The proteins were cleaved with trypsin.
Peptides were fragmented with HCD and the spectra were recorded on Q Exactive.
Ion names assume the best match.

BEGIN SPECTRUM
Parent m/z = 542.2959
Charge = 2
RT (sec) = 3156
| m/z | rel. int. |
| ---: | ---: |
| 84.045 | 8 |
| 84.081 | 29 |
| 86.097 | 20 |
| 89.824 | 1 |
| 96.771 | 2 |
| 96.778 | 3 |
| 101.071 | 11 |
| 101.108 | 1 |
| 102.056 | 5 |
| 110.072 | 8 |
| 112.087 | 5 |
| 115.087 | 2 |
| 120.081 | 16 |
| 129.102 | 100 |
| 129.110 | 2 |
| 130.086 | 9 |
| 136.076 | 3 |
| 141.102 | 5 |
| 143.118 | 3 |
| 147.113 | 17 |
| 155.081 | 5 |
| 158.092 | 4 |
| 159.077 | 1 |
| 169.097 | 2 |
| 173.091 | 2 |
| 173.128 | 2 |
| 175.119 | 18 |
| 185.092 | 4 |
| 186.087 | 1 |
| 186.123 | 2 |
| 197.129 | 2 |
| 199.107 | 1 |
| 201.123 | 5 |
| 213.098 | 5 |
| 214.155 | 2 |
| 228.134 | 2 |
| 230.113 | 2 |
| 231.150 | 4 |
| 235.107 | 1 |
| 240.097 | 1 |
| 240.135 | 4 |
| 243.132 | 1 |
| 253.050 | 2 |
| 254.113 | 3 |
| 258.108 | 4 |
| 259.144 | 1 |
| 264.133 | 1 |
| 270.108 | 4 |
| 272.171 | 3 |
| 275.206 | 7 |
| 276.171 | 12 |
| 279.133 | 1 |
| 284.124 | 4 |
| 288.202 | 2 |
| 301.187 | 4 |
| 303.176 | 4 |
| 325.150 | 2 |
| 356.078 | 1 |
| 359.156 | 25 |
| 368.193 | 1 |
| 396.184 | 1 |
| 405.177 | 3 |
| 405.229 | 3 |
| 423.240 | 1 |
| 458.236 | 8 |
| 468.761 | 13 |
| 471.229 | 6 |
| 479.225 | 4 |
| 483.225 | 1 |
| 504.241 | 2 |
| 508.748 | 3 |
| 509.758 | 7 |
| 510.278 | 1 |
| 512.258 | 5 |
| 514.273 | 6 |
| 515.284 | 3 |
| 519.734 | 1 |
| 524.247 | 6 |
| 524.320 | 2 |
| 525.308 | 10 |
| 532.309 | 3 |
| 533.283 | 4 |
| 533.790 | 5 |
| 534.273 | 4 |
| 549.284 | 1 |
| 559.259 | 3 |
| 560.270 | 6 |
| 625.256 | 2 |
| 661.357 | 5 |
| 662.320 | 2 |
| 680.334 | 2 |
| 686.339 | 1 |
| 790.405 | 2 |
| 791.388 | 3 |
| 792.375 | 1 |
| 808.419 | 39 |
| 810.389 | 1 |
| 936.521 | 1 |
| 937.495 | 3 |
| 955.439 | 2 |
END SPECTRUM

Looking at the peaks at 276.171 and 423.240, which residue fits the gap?
Taking the difference yields 147.069, in agreement with phenylalanine (F), residue mass 147.068.

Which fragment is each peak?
{"imm(E-H2O)": 84.045, "imm(K-NH3)": 84.081, "imm(Q)": 101.071, "imm(K)": 101.108, "imm(E)": 102.056, "imm(F)": 120.081, "y1-H2O": 129.102, "y1-NH3": 130.086, "y1": 147.113, "b2-NH3": 259.144, "y2": 275.206, "b2": 276.171, "FEQ internal": 405.177, "b3-H2O": 405.229, "b3": 423.240, "y7²⁺": 468.761, "y4-NH3": 515.284, "y4": 532.309, "b4-H2O": 534.273, "y5": 661.357, "b5": 680.334, "y6-H2O": 790.405, "y6": 808.419, "y7": 936.521}

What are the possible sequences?
FKFEQEKK, 0.99

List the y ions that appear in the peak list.
y1, y2, y4, y5, y6 and y7.

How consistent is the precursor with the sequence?
From the calculated m/z, 542.2953, an error of +1.1 ppm follows.